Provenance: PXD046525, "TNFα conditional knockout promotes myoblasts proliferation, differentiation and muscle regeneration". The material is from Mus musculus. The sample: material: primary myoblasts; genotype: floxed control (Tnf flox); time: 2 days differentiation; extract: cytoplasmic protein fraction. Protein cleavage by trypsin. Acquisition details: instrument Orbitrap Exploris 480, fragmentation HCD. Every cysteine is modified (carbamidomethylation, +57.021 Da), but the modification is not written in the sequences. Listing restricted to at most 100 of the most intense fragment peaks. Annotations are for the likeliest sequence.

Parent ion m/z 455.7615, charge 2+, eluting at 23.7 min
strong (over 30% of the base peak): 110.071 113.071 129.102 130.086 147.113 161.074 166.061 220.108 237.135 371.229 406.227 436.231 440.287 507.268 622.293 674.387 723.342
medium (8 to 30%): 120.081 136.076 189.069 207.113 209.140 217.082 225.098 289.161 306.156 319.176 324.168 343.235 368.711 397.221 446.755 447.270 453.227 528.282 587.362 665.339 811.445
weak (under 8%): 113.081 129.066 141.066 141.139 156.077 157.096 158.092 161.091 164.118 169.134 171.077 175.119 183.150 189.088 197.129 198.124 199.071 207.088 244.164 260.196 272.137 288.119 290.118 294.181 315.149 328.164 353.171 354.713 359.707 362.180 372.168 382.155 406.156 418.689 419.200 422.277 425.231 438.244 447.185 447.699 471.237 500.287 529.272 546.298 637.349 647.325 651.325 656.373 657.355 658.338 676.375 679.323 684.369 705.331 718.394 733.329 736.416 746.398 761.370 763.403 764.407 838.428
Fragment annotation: 147.113 [y1 +K] | 260.196 [y2 +L] | 343.235 [y3 +T(-h2o)] | 440.287 [y4 +P] | 294.181 [y5 2+ +F] | 674.387 [y6 +S] | 811.445 [y7 +H] | 406.227 [y7 2+] | 237.135 [b2 +VH] | 324.168 [b3 +S] | 471.237 [b4 +F] | 651.325 [b6 +PT(-h2o)] | 764.407 [b7 +L] | 129.102 [y1-H2O] | 130.086 [y1-NH3] | 422.277 [y4-H2O] | 656.373 [y6-H2O] | 657.355 [y6-NH3] | 397.221 [y7-H2O 2+] | 306.156 [b3-H2O] | 453.227 [b4-H2O] | 746.398 [b7-H2O] | 209.140 [a2] | 736.416 [a7] | 446.755 [parent-H2O 2+] | 169.134 [int(T(-h2o)L-CO)] | 197.129 [int(T(-h2o)L)] | 207.088 [int(HS-H2O)] | 225.098 [int(HS)] | 328.164 [int(FPT(-h2o))] | 372.168 [int(HSF)] | 110.071 [immonium H] | 120.081 [immonium F]
Best match: VHSFPT(-h2o)LK (high, 90%)
Modified residues: dehydration on T6
Monoisotopic mass: 909.5072 Da
Mass error: +1.3 ppm
Share of listed intensity explained: 50%
Bonds covered: 7 of 7
From protein: Protein disulfide-isomerase (P4hb, P09103)
Species: Mus musculus
Neutral mass: 909.508 Da
Order not shown by the fragments: none